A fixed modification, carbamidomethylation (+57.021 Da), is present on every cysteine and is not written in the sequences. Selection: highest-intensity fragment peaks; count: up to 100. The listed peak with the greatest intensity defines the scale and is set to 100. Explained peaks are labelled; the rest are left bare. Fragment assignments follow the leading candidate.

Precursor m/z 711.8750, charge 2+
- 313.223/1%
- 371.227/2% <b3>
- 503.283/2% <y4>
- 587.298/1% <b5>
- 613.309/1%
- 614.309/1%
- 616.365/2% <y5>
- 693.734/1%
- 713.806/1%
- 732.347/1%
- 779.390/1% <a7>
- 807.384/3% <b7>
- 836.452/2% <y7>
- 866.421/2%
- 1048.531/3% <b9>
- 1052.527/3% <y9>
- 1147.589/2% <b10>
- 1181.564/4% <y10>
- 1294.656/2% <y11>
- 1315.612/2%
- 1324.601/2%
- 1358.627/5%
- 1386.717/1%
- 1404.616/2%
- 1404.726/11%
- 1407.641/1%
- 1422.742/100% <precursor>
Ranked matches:
1. KIESEGYLQVEK (0.99)
Mods: none | Theoretical neutral mass: 1421.7402 Da | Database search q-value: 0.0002 | Source protein: Centrosomal protein of 55 kDa (Cep55, Q8BT07) | Location: 222-233 | Taxon: Mus musculus | Neutral mass: 1421.735 Da | Residues the ladder does not order: S4-E5, G6-Y7, E11-K12

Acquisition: The sample was sourced from Mus musculus. Sample details: treatment: proximity-dependent biotinylation of Lima1 interactors; extract: anti-biotin antibody enrichment of biotinylated peptides. The protease used was trypsin. Instrument: timsTOF Pro. Note that fragments of known charge are reported as if singly charged.